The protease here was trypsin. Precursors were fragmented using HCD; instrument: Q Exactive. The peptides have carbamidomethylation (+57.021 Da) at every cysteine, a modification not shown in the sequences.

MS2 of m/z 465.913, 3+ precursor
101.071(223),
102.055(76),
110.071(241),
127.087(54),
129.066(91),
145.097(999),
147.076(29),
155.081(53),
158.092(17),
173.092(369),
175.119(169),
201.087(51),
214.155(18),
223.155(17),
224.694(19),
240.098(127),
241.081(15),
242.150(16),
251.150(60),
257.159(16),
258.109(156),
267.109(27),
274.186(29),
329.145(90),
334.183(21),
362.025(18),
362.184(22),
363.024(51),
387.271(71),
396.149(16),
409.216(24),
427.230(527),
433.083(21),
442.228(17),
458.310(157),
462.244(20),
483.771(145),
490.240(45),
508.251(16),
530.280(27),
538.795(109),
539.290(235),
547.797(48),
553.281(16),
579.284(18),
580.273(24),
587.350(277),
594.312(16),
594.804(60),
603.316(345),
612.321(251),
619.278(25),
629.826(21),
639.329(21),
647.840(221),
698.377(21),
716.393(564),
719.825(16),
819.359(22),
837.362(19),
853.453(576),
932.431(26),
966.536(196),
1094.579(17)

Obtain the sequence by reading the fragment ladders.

At charge 3+, a precursor m/z of 465.913 gives a neutral mass of 1394.717 Da.

y series read C-terminus first; origin at water plus a proton (19.018):
y1 175.119: +156.101 = R
y2 274.186: +99.067 = V
y3 387.271: +113.085 = L/I
y4 458.310: +71.039 = A
y5 587.350: +129.040 = E
y6 716.393: +129.043 = E
y7 853.453: +137.060 = H
y8 966.536: +113.083 = L/I
Remaining mass between the last y ion and MH+: 429.19 = an open gap

So far the sequence reads (429.19 Da)LHEEALVR, with masses in place of the unread parts. Any L could be I.

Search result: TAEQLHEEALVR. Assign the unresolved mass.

The gap of 429.19 is TAEQ, calculated 429.186.
Whole peptide: calculated 1394.715 Da, measured 1394.717.

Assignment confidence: firm
Assigned peaks:
ion	m/z
Imm-Q	101.07
Imm-E	102.06
Imm-H	110.07
a2	145.10
b2-H2O	155.08
y1-NH3	158.09
b2	173.09
y1	175.12
int AE	201.09
int QL-CO	214.16
int LH-CO	223.16
int EQ-H2O	240.10
int QL	242.15
int LH	251.15
y2-NH3	257.16
int EQ	258.11
int HE	267.11
y2	274.19
int AEQ	329.15
y3	387.27
int HEE	396.15
y7^2	427.23
int AEQL	442.23
y4	458.31
y8^2	483.77
int EQLH	508.25
y9-H2O^2	538.80
y9-NH3^2	539.29
y9^2	547.80
y5	587.35
y10-H2O^2	603.32
y10^2	612.32
y11-NH3^2	639.33
y11^2	647.84
y6-H2O	698.38
y6	716.39
y7	853.45
y8	966.54